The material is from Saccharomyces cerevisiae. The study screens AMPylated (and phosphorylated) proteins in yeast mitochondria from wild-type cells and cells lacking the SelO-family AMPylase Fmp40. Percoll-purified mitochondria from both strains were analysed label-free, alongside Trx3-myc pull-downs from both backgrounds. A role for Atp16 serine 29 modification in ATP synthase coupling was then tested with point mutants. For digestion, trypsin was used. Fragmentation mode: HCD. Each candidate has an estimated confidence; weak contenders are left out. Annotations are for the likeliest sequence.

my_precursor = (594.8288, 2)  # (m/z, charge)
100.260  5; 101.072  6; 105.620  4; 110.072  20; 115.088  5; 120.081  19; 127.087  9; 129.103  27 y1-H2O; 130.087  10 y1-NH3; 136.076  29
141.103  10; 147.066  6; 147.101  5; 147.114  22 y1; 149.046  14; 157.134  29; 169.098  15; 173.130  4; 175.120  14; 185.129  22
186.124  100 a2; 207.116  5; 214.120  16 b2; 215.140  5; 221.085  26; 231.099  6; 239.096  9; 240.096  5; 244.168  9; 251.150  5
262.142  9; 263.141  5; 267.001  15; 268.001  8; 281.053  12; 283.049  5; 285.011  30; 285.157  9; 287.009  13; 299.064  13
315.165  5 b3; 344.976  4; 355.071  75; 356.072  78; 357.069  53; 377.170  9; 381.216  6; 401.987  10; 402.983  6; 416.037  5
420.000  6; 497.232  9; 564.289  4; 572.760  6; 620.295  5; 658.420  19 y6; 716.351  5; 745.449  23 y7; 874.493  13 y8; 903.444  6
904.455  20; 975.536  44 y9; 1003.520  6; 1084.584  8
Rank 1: NVTESPTSLIK
Match probability: 99%
Formula: C51H89N13O19
Precursor error: +2.8 ppm
Protein: Ubiquitin carboxyl-terminal hydrolase 16 (UBP16, Q02863)
Position in protein: 6-16
Neutral mass: 1187.643 Da
Order not shown by the fragments: N1-V2, P6-I10